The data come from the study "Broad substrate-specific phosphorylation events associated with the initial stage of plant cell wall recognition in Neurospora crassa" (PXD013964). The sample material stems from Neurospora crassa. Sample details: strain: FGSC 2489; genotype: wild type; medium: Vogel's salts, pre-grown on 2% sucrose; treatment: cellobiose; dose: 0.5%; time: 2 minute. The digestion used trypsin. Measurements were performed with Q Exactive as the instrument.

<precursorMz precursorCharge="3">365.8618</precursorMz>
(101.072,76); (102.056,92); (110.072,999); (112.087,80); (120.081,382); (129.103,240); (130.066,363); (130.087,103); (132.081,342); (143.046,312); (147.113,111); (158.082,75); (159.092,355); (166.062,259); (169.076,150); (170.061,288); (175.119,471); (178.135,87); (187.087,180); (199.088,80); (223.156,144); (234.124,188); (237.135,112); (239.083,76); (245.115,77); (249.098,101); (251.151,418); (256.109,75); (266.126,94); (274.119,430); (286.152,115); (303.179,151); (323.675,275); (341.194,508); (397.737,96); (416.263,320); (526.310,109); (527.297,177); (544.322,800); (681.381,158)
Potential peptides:
1) DWLHQLQR, 98%
Chemical formula: C49H74N16O13
Calculated mass: 1094.5621 Da
Mass error: +1.3 ppm
Matched intensity: 58%
Backbone bonds with an ion: 6 of 7
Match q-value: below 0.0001
From protein: MMS19 nucleotide excision repair protein (NCU00964, Q7SGF8)
Location: 709-716
Protein's organism: Neurospora crassa
Stretches of unproven order: D1-W2
Matched peaks:
imm. H 110.072
y4 544.322
y5^2+ 341.194
y1 175.119
a2 274.119
internal-LH 251.151
imm. W 159.092
y3 416.263
y4-17 527.297
y5 681.381
y2 303.179
internal-LH-28 223.156
y2-17 286.152
y4-18 526.310
y6^2+ 397.737
internal-HQ 266.126
imm. R-17 112.087
imm. Q 101.072